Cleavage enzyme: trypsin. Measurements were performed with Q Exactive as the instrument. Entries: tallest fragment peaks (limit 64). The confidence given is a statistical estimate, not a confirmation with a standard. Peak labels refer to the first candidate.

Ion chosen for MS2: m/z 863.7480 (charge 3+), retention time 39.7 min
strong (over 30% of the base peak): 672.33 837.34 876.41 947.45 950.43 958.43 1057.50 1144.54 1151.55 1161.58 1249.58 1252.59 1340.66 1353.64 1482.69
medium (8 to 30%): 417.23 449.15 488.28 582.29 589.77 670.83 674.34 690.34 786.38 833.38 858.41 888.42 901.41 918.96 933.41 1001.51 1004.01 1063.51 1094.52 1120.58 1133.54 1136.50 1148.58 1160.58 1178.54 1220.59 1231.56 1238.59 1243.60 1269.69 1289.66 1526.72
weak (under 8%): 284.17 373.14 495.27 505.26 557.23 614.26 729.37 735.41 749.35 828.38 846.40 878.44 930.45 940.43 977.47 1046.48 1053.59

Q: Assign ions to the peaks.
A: 582.29 -> y6, 729.37 -> y7 +F, 786.38 -> y8 +G, 901.41 -> y9 +D, 958.43 -> y10 +G, 1057.50 -> y11 +V, 1144.54 -> y12 +S, 1243.60 -> y13 +V, 1340.66 -> y14 +P, 670.83 -> y14^2, 1526.72 -> y16 +DA, 837.34 -> b7, 950.43 -> b8 +L, 1063.51 -> b9 +I, 1178.54 -> b10 +D, 589.77 -> b10^2, 1249.58 -> b11 +A, 1046.48 -> b9-NH3, 1231.56 -> b11-H2O, 505.26 -> int. DYLI

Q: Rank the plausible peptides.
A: SNNKDDYLIDAPVSVGDGFSFSGGK
How sure: almost certain

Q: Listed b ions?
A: b7, b8, b9, b10 and b11.

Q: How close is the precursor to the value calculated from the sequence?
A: The mass error is +7.4 ppm, as the calculated m/z is 863.7416.

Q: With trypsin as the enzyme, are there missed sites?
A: 1: after K4.

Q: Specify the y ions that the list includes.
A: y6, y7, y8, y9, y10, y11, y12, y13, y14 and y16.